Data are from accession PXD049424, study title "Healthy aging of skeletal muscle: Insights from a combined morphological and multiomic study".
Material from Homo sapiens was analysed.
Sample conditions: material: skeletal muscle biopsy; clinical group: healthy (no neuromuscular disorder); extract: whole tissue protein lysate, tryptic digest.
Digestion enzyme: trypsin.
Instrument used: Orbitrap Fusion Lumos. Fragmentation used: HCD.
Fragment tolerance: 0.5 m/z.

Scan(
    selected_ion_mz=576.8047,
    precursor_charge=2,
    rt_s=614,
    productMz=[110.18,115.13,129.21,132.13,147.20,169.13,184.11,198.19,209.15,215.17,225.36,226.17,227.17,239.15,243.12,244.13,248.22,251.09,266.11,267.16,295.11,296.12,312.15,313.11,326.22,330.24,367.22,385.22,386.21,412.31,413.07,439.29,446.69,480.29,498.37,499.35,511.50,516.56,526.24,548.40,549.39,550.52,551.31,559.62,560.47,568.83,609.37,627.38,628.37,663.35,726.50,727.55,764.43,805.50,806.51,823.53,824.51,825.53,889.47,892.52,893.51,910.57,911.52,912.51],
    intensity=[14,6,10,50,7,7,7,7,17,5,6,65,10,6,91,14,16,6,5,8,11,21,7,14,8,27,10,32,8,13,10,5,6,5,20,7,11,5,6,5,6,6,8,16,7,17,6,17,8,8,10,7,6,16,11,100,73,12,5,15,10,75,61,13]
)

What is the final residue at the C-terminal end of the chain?
Lysine, i.e. K.

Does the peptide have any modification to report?
None.

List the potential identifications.
#1 NQSPVELHTK | 99%

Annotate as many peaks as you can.
110.18 (Imm-H); 129.21 (y1-H2O); 147.20 (y1); 215.17 (a2); 226.17 (b2-NH3); 243.12 (b2); 248.22 (y2); 312.15 (b3-H2O); 313.11 (b3-NH3); 330.24 (b3); 367.22 (y3-H2O); 385.22 (y3); 386.21 (y3 isotope); 412.31 (y7++); 480.29 (y4-H2O); 498.37 (y4); 499.35 (y4 isotope); 526.24 (b5); 609.37 (y5-H2O); 627.38 (y5); 628.37 (y5 isotope); 726.50 (y6); 805.50 (y7-H2O); 823.53 (y7); 892.52 (y8-H2O); 910.57 (y8)

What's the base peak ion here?
For m/z 823.53, the assignment is y7: the last 7 residues (PVELHTK), charge 1+.

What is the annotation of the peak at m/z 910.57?
The annotation at m/z 910.57 is y8, which stands for the last 8 residues (SPVELHTK), charge 1+.

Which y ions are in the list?
y1, y2, y3, y4, y5, y6, y7 and y8.

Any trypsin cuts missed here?
None present.